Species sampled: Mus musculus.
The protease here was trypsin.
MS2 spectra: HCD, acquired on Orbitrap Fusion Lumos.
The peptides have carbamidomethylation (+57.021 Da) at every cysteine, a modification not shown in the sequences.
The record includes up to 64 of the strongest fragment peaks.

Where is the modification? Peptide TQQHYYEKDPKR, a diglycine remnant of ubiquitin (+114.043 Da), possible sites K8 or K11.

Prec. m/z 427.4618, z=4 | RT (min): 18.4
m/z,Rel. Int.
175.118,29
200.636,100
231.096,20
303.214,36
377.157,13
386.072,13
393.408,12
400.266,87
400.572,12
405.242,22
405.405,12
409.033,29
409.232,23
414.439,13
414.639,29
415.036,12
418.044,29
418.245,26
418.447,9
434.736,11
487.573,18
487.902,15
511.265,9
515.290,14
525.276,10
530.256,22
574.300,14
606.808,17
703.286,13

The site turns out to be K8: TQQHYYEK(+114.04)DPKR. Agreement with y3(2+) at 200.636, y2 at 303.214 and y3 at 400.266 is found for K8 but not for K11.

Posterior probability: 99%
Fragment ions: y1 at 175.118; y3(2+) at 200.636; y2 at 303.214; y3 at 400.266; y6-18(2+) at 434.736; y4 at 515.290; y7(2+) at 525.276; y8(2+) at 606.808